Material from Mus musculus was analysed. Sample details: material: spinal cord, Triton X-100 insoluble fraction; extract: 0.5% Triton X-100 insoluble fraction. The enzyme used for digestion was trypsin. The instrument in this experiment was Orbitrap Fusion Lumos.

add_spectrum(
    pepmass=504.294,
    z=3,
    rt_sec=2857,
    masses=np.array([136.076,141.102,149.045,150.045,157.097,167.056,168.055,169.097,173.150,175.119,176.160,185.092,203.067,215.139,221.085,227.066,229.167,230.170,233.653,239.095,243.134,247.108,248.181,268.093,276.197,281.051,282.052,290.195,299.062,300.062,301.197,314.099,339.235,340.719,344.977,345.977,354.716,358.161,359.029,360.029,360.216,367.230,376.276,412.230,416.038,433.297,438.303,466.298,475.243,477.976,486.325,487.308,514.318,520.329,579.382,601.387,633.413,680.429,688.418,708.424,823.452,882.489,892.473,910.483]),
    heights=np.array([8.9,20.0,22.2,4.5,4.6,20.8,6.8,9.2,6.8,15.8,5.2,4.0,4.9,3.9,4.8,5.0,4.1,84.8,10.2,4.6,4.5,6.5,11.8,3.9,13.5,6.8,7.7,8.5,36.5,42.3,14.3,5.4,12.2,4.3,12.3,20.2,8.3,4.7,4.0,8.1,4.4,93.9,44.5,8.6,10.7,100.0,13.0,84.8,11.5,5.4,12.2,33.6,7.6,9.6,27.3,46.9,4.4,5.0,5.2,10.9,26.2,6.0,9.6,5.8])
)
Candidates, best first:
1) (tmt)-HVLEDSPAGK(tmt): 0.99
Mods: a TMT 6/10/11-plex tag on the N-terminus and a TMT 6/10/11-plex tag on K10 | Chemical formula: C61[13C]8H113N15[15N]2O20 | Share of listed intensity explained: 68% | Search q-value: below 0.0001 | Protein: Multiple PDZ domain protein (Mpdz, Q8VBX6) | Taxon: Mus musculus
Assigned peaks: 141.102 (int. PA-CO); 157.097 (int. SP-CO); 169.097 (int. PA); 185.092 (int. SP); 203.067 (int. DS); 215.139 (int. LE-CO); 230.170 (whole tag); 233.653 (b2++); 243.134 (int. LE); 290.195 (b3++); 301.197 (y4++); 339.235 (a1); 354.716 (b4++); 358.161 (int. LED); 367.230 (b1); 376.276 (y1); 412.230 (b5++); 433.297 (y2); 438.303 (a2); 466.298 (b2); 486.325 (y3-H2O); 487.308 (y3-NH3); 579.382 (b3); 601.387 (y4); 680.429 (a4); 688.418 (y5); 708.424 (b4); 823.452 (b5); 882.489 (a6); 892.473 (b6-H2O); 910.483 (b6)